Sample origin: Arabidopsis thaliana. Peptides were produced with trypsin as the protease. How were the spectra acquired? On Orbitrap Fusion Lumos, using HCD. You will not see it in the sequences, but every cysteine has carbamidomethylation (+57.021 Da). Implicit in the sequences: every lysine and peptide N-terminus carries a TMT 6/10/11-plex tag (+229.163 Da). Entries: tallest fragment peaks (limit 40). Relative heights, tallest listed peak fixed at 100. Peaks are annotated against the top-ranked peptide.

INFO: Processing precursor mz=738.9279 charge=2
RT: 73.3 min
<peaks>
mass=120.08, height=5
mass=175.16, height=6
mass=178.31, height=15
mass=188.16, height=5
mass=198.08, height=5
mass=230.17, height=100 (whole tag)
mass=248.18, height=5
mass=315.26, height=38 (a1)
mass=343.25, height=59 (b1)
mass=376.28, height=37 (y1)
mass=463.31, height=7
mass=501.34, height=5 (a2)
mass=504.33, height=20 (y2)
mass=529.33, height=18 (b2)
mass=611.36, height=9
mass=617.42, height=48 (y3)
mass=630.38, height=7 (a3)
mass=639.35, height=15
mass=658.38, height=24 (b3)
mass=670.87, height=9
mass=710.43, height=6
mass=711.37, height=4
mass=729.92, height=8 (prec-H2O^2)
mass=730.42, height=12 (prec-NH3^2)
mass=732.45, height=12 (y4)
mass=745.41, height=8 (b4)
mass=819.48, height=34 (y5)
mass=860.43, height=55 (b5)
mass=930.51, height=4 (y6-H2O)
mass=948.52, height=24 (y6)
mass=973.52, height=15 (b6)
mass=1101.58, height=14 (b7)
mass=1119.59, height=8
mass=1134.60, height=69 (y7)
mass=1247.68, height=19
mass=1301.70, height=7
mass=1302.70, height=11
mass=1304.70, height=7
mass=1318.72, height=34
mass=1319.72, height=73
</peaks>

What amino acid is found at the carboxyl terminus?
Lysine, symbol K.

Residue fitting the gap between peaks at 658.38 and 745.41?
Delta = 87.03; match: serine (S) (residue mass 87.03).

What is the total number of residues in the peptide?
A total of 8 residues.

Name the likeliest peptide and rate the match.
  IWESDLQK (confidence 0.99)